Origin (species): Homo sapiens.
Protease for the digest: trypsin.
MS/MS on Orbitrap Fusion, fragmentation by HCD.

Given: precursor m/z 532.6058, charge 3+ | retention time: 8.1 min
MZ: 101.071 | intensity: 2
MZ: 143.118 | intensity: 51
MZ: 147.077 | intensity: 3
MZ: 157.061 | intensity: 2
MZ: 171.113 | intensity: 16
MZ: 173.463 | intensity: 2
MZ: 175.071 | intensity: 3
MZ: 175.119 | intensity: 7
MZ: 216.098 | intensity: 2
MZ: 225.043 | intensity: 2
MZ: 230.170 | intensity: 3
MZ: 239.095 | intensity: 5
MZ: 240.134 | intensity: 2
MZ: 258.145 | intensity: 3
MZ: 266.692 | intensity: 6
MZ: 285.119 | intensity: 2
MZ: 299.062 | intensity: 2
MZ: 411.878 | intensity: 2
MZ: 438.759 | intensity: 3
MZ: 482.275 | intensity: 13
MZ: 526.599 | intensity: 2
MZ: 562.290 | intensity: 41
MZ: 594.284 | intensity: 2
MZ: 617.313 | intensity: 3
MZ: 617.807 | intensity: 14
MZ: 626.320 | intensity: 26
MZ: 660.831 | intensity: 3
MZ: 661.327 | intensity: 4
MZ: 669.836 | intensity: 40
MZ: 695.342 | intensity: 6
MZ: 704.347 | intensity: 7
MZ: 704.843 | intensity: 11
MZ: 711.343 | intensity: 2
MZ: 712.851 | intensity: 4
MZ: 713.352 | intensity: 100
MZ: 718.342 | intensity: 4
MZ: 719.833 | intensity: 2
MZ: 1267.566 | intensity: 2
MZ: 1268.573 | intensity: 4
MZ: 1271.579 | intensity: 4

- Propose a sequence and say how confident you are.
  GLSSQC[Carbamidomethyl]SNTEK[TMT6plex]R [0.99]

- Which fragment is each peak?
  713.352 [y_10^2+]; 143.118 [a_2]; 562.290 [y_7^2+]; 669.836 [y_9^2+]; 626.320 [y_8^2+]; 171.113 [b_2]; 617.807 [y_8-17^2+]; 482.275 [y_6^2+]; 704.843 [y_10-17^2+]; 704.347 [y_10-18^2+]; 175.119 [y_1]; 266.692 [y_2^2+]; 661.327 [y_9-17^2+]; 438.759 [y_5^2+]; 258.145 [b_3]; 230.170 [whole tag]; 175.071 [int(SS)]; 147.077 [int(SS-28)]; 660.831 [y_9-18^2+]; 617.313 [y_8-18^2+]; 711.343 [b_11^2+]; 101.071 [imm. Q]; 240.134 [b_3-18]; 526.599 [parent-18^3+]; 216.098 [int(SQ)]; 157.061 [int(SS-18)]

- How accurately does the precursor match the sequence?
  Theoretical m/z = 532.6051, thus error = +1.2 ppm.

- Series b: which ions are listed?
  b2, b3 and b11.